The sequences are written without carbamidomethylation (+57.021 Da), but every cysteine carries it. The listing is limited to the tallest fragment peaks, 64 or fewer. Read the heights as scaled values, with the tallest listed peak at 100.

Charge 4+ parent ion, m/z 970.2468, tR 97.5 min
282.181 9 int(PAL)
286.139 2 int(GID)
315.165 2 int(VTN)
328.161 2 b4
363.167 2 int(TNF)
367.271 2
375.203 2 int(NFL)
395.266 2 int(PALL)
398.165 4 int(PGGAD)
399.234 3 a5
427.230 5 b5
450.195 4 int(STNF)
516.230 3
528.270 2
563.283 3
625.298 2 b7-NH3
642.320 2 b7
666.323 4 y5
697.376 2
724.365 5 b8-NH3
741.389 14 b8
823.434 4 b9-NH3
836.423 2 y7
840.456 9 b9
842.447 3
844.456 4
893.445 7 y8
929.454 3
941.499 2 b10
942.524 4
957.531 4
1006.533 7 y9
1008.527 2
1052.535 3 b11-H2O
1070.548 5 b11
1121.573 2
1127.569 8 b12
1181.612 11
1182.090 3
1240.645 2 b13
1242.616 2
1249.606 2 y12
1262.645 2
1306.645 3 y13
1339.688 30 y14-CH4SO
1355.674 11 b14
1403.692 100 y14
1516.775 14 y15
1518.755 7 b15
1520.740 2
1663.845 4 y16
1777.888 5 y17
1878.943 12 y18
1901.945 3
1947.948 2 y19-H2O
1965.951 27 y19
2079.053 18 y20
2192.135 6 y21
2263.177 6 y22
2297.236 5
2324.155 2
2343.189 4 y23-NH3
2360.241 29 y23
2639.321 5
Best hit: AAQGVTNVVTEGIDYPALLSTNFLPGGADLGGISEM(+15.99)KR
Confidence: near certain, 99%
Runners-up: none close
Modified residues: oxidation on M36; Chemical formula: C169H273N45O57S; Theoretical neutral mass: 3876.9568 Da; Precursor mass error: +0.3 ppm; Explained intensity: 85%; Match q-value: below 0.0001; Protein match: cutinase (SMACR_04107, A0A8S8ZK85); Residues: 77-114; Taxon: Sordaria macrospora; Observed mass: 3876.958 Da; Order taken from the database: A1-G4, T6-N7, G27-D29, G32-I33, S34-R38

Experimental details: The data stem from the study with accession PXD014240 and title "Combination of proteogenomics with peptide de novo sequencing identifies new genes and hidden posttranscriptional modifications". Biological source: Sordaria macrospora. Conditions of this sample: strain: R19027 (wild type); genotype: wild type; genome: PRJNA391581; material: mycelium; time: 7 days; medium: BMM liquid medium; method: trypsin digestion, pH 8. Proteins were proteolysed with trypsin.